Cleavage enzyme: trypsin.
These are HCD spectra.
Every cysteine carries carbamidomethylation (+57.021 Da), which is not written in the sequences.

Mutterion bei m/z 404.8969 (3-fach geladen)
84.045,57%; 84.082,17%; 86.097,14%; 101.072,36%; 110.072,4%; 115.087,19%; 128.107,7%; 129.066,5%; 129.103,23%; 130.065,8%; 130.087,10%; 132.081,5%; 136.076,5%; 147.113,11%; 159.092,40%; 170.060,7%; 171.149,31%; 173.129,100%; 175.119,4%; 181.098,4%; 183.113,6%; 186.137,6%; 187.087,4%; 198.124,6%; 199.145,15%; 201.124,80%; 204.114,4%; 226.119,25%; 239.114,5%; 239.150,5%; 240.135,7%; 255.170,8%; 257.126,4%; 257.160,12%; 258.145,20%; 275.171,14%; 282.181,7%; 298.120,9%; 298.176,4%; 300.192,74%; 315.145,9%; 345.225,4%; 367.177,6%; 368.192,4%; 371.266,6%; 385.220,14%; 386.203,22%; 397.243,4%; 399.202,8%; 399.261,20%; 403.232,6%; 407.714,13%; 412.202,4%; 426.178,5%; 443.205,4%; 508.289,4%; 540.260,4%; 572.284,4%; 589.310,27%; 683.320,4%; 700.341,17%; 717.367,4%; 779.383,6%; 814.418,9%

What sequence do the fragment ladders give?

At charge 3+, a precursor m/z of 404.8969 gives a neutral mass of 1211.669 Da.

In the y series, reading runs from the C-terminus and begins at water plus a proton (19.018):
y1 147.113: +128.095 = K
y2 275.171: +128.058 = Q
y3 403.232: +128.061 = Q
y4 589.310: +186.078 = W
y5 717.367: +128.057 = Q
y6 814.418: +97.051 = P
Interval from the last y ion to the full peptide (MH+): 398.26 = a stretch that the mass alone does not identify

b series | from N-terminus | start H+ (1.007):
b2 201.124: +200.117 = a gap that could be L/I + S, or T + V
b3 300.192: +99.068 = V
b4 399.261: +99.069 = V

Combined: [gap 200.117]VVPQWQQK. These steps give only the mass of each gap.

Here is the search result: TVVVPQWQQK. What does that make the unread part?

Gap 200.117 -> TV (200.116)
Whole peptide: calculated 1211.666 Da, measured 1211.669.

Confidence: 0.99
Interpreted peaks:
- 84.045: imm(Q-NH3)
- 84.082: imm(K-NH3)
- 101.072: imm(Q)
- 129.103: y1-H2O
- 130.087: y1-NH3
- 147.113: y1
- 159.092: imm(W)
- 171.149: VV-CO internal
- 173.129: a2
- 183.113: b2-H2O
- 198.124: PQ-CO internal
- 199.145: VV internal
- 201.124: b2
- 226.119: PQ internal
- 257.126: QQ internal
- 257.160: y2-H2O
- 258.145: y2-NH3
- 275.171: y2
- 282.181: b3-H2O
- 300.192: b3
- 315.145: QW internal
- 371.266: a4
- 385.220: y3-H2O
- 386.203: y3-NH3
- 399.202: y6-NH3++
- 399.261: b4
- 403.232: y3
- 407.714: y6++
- 412.202: PQW internal
- 443.205: QWQ internal
- 540.260: PQWQ internal
- 572.284: y4-NH3
- 589.310: y4
- 700.341: y5-NH3
- 717.367: y5
- 814.418: y6